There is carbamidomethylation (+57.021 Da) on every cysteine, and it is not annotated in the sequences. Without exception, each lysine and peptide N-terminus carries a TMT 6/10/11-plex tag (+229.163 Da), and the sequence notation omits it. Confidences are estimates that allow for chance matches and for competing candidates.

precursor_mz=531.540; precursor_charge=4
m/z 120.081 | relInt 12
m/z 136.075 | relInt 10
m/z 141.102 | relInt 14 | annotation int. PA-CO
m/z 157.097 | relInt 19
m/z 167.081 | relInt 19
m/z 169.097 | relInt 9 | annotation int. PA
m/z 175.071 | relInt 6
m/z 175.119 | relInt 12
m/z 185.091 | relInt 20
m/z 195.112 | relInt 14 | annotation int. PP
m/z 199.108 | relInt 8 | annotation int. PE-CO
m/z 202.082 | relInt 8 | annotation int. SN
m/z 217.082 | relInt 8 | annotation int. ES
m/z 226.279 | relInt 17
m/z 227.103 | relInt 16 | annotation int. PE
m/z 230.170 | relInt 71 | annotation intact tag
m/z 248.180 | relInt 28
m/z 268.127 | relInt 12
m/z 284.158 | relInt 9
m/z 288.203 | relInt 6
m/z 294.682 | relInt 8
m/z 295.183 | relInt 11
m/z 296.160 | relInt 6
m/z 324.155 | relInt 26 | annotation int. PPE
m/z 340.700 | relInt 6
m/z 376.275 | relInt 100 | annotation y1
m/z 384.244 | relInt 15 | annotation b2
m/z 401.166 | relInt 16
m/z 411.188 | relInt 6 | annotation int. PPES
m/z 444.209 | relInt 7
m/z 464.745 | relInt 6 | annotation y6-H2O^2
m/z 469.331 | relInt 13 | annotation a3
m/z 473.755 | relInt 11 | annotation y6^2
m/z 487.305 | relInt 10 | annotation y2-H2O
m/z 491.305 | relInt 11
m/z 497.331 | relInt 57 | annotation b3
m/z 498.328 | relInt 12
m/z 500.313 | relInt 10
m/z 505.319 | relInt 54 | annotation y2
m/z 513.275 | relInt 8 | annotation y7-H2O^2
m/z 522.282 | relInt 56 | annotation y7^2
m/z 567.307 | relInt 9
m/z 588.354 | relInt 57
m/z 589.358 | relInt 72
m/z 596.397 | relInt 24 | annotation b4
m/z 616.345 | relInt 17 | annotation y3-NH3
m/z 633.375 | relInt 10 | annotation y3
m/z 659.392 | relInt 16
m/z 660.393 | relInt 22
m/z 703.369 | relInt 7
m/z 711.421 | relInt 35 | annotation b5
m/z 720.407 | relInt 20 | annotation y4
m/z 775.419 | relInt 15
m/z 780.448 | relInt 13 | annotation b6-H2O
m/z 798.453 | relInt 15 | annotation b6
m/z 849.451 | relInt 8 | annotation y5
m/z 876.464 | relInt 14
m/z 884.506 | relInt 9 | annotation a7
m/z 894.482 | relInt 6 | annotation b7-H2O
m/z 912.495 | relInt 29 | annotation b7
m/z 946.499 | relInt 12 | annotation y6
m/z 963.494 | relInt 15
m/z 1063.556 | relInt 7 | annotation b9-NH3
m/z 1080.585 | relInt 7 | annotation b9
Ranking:
1) PGLVDSNPAPPESQEK	firm, 99%
Share of listed intensity explained: 60%
Backbone bonds with an ion: 13 of 15
Protein match: Cytochrome c oxidase copper chaperone (COX17, Q14061)
Position in protein: 2-17
Neutral mass: 2122.131 Da

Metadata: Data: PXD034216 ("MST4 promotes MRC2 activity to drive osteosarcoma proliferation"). organism=Homo sapiens. Recorded for this sample: strain: SaOS-2; material: osteosarcoma cells; tmt mix: MST4 overexpression and empty vector control, three replicates each. Digestion enzyme: trypsin. Peptides were fragmented with HCD and the spectra were recorded on Orbitrap Fusion.